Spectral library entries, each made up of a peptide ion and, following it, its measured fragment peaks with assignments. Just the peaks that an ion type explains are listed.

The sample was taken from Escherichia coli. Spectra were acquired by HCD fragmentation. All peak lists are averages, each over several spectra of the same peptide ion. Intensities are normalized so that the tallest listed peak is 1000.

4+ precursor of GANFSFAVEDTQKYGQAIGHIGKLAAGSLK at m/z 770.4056
219.113=119 int FA
234.124=402 int NF-28
243.109=604 b3
262.119=214 int NF
306.145=299 int SFA
362.182=282 a4
390.177=167 b4
404.250=86 y4
405.213=77 int SFAV
460.182=141 b5-17
475.289=94 y5
477.207=103 b5
546.326=109 y6
547.838=143 y11^2
576.349=189 y12^2
632.892=88 y13^2
659.411=119 y7
668.413=91 y14^2
681.057=79 y20^3
719.396=166 y21^3
760.950=241 y16^2
762.414=340 y22^3
766.156=90 p-17^4
766.409=107 p-17^4 M+1
795.439=489 y23^3
819.117=747 y24^3
842.482=365 y17^2
844.527=650 y9
868.138=732 y25^3
897.150=1000 y26^3
906.531=257 y18^2
946.178=275 y27^3
957.615=271 y10
970.560=113 y19^2
1021.084=197 y20^2
1070.080=82 y21-17^2
1078.598=284 y21^2
1094.676=88 y11
1134.114=104 y22-18^2
1143.117=486 y22^2
1151.700=283 y12
1192.654=227 y23^2
1228.177=164 y24^2
Chance of being right: 0.99